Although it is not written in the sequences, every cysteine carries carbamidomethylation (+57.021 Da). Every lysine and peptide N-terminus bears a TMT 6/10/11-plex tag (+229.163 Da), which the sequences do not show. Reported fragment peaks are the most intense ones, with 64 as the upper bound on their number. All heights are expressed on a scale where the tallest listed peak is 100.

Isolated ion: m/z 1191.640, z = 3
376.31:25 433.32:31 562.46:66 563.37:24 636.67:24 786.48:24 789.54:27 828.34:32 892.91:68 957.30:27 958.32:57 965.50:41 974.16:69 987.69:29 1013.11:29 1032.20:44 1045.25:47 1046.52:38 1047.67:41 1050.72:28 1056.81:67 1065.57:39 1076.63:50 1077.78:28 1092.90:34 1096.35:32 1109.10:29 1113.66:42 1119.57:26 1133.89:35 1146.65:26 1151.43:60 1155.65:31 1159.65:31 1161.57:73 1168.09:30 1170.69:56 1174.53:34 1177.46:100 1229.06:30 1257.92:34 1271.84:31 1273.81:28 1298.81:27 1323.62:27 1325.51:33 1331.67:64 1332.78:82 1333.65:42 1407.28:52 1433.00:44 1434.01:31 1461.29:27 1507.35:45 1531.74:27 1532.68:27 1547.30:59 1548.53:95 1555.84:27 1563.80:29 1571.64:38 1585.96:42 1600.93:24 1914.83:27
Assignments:
376.31: y(1)
433.32: y(2)
562.46: y(3)
789.54: y(5)
1046.52: y(7)
1331.67: y(10)
1531.74: y(12)
1151.43: y(19)^2+
828.34: b(6)
636.67: b(10)^2+
1600.93: b(13)
957.30: b(16)^2+
1065.57: b(18)^2+
563.37: y(3) 13C
1532.68: y(12) 13C
What it could be:
1) AIAQSQSVQESLESLLQSIGEVEQNLEGK, 0.90
Elemental formula: C147[13C]8H260N38[15N]2O55 | Calculated mass: 3571.8987 Da | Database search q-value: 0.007 | From protein: Microtubule-actin cross-linking factor 1, isoforms 1/2/3/4/5 (MACF1, Q9UPN3) | Precursor neutral mass: 3571.898 Da | Stretches of unproven order: A1-Q6, S7-E10, S11-E13, S14-L16, G20-V22, E23-Q24, N25-L26

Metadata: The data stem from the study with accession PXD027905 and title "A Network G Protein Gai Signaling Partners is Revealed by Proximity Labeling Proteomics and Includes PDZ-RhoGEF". Taxon: Homo sapiens. Reduction with DTT, chloroacetamide alkylation, trypsin digestion, C18 desalting, TMT10plex labeling, pooled, high-pH reversed-phase fractionation into 8 fractions; nano-LC C18 50 cm, Orbitrap Fusion, multinotch SPS-MS3 quantitation. Proteolytic enzyme: trypsin. Instrument used: Orbitrap Fusion. Fragmentation used: CID. The fragment scans are low resolution (about ±0.5 m/z).